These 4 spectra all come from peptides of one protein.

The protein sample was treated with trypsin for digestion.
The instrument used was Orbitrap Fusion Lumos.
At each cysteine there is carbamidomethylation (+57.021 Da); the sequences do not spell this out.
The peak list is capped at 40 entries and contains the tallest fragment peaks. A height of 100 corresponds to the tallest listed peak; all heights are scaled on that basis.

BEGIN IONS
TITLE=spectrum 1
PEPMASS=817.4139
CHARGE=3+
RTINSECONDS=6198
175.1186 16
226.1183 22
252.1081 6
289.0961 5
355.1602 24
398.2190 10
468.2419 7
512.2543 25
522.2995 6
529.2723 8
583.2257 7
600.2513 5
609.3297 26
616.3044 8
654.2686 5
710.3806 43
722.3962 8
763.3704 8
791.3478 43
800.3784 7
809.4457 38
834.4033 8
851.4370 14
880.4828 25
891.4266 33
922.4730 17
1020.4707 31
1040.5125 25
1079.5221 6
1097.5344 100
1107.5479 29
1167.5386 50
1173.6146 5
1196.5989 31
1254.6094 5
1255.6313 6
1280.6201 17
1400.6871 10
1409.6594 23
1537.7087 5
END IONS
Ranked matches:
1. FLHNPLEAQGFVGCAVTSSIFR (very high, 99%)
Identified fragments: y10 (1097.53), y6 (710.38), y7 (809.45), y11 (1196.60), b10 (1107.55), y5 (609.33), b4 (512.25), y8 (880.48), y9 (1040.51), b8 (922.47), y1 (175.12), b7 (851.44), b3 (398.22), y13 (1400.69), b7-NH3 (834.40), b6 (722.40), y10-H2O (1079.52), y4 (522.30), int HN (252.11), b11 (1254.61), int GCA (289.10)

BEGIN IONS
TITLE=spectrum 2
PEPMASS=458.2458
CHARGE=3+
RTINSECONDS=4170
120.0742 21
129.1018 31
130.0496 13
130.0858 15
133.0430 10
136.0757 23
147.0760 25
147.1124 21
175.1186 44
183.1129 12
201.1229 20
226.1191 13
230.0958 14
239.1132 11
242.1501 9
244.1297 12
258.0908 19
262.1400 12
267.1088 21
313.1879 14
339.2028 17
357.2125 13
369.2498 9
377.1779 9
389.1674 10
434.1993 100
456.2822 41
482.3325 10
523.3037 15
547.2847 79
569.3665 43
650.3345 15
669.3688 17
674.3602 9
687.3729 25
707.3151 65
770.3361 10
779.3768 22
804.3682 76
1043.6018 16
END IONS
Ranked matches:
1. DKLVIPCLGSDR (very high, 99%)
Identified fragments: y4 (434.20), y5 (547.28), y7 (804.37), y6 (707.32), y1 (175.12), b5 (569.37), b4 (456.28), int PC (258.09), b3-H2O (339.20), int PC-CO (230.10), b2-H2O (226.12), b3 (357.21), b2 (244.13), C(cam) immonium (133.04), y3 (377.18)

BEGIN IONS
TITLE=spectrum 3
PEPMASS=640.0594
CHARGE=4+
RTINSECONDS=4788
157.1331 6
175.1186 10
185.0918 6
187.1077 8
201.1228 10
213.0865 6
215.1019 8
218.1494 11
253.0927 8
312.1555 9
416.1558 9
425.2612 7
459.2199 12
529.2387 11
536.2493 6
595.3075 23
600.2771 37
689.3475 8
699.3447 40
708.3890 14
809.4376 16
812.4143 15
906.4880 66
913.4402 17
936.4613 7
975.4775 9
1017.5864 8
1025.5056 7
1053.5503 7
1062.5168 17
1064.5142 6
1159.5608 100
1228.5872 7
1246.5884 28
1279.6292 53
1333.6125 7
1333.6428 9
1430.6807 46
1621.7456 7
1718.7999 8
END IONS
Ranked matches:
1. HDYLAVVDVDPSSPSYCQVIHR (very high, 99%)
Identified fragments: y9 (1159.56), y12 (1430.68), b6 (699.34), b5 (600.28), y10 (1246.59), b8 (913.44), y8 (1062.52), y6 (812.41), b4 (529.24), y1 (175.12), y7 (975.48), int VDP (312.16), b3 (416.16), int VD-CO (187.11), int VD (215.10), b2 (253.09), y3 (425.26), y10-H2O (1228.59), int DP (213.09), int PS (185.09)
Apparently also in the isolation window: EPFPTIYVDAK, charge 2, m/z 640.33; its peaks: y2 (218.15), y5 (595.31), y6 (708.39), y7 (809.44), y8 (906.49)

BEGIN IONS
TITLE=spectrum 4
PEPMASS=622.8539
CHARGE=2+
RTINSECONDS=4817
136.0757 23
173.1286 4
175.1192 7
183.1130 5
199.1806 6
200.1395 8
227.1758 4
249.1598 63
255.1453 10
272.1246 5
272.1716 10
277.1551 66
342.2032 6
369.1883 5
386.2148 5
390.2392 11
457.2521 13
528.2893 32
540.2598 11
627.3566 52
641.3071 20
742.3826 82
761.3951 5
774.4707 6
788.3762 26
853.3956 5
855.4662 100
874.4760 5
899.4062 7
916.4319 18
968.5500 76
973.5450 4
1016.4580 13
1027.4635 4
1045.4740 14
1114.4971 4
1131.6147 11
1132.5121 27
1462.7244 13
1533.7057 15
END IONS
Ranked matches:
1. IYILDVAANPR (very high, 99%)
Identified fragments: y8 (855.47), y7 (742.38), y9 (968.55), b2 (277.16), a2 (249.16), y6 (627.36), y5 (528.29), Y immonium (136.08), y4 (457.25), y10 (1131.61), b3 (390.24), y2 (272.17), y2-NH3 (255.15), y1 (175.12), int ILD (342.20), int IL-CO (199.18), y3-NH3 (369.19), y3 (386.21), int IL (227.18), b9 (973.55)

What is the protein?
Methanethiol oxidase (g.33639, A0A1B6H0Q8, Cuerna arida).

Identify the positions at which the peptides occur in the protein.
HDYLAVVDVDPSSPSYCQVIHR (47-68), DKLVIPCLGSDR (98-109), IYILDVAANPR (110-120), FLHNPLEAQGFVGCAVTSSIFR (262-283).

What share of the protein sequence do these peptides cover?
67 of 489 residues covered (14%).